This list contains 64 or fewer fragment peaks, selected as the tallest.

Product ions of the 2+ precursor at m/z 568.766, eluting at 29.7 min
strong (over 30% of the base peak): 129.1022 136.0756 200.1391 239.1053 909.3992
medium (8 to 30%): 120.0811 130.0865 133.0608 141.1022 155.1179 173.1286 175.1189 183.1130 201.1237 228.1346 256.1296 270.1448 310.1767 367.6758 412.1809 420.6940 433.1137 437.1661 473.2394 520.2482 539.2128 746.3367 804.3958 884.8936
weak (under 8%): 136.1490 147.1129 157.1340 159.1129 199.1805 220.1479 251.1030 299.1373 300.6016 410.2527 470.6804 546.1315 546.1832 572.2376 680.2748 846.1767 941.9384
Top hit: NIYSADYYK
Certainty: 98%
PTMs: none
Chemical formula: C53H73N11O17
Monoisotopic mass: 1135.5186 Da
Bond coverage: 5 of 8
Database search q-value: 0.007
Organism: Homo sapiens
Neutral mass: 1135.517 Da
Order taken from the database: N1-I2, S4-D6
Matched peaks: 129.1022 (y(1)-H2O); 130.0865 (y(1)-NH3); 136.0756 (imm. Y); 147.1129 (y(1)); 200.1391 (a(2)); 228.1346 (b(2)); 310.1767 (y(2)); 437.1661 (int(YSAD)); 473.2394 (y(3)); 746.3367 (y(6)); 909.3992 (y(7))

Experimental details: The sample material stems from Homo sapiens. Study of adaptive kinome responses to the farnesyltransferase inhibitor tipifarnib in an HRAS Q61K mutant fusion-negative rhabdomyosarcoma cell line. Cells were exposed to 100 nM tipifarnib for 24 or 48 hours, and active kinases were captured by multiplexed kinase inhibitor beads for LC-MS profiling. Conditions of this sample: strain: SMS-CTR; material: rhabdomyosarcoma cell line; genotype: HRAS Q61K mutant; extract: multiplexed kinase inhibitor bead enrichment. Proteins were proteolysed with trypsin. Fragment spectra were generated by HCD and measured on Q Exactive HF.